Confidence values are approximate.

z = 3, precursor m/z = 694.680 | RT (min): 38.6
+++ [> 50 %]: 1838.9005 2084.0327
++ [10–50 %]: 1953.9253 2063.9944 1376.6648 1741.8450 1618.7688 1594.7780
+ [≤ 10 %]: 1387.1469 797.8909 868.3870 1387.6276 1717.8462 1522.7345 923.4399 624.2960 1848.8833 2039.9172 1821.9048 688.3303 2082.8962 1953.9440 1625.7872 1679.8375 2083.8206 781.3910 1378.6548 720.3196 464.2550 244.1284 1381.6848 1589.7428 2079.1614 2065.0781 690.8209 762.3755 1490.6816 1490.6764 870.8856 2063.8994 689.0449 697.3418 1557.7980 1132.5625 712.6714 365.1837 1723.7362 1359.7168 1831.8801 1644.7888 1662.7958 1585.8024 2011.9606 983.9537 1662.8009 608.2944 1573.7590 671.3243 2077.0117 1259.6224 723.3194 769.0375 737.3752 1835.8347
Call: KDPFATVRPMMTQDVMSK
Confidence in the match: high, 90%
Modifications: none
Intensity explained: 43%
Bond coverage: 8 of 17
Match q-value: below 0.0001
Precursor neutral mass: 2081.018 Da
Stretches of unproven order: T6-D14, S17-K18
Fragment ions:
y16+	1838.9005
y17+	1953.9253
y15+	1741.8450
b14+	1618.7688
y14+	1594.7780
y14++	797.8909
b15+	1717.8462
b16+	1848.8833
y4+	464.2550
b2+	244.1284
y13++	762.3755
y3+	365.1837
Another precursor seems to contribute: HNLQMIDALDDDGNLNDHGLHYAGK, 4+, precursor 694.83. Ions: b5+ 624.2960, b6+ 737.3752, b8+ 923.4399, y19+ 2039.9172

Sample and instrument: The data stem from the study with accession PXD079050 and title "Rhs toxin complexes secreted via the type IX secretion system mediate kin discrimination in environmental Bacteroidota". Organism(s): Chryseobacterium nematophagum. The sample: material: culture supernatant (secreted proteins); time: overnight culture; extract: TCA precipitation. Digestion enzyme: trypsin. MS/MS acquired on timsTOF HT.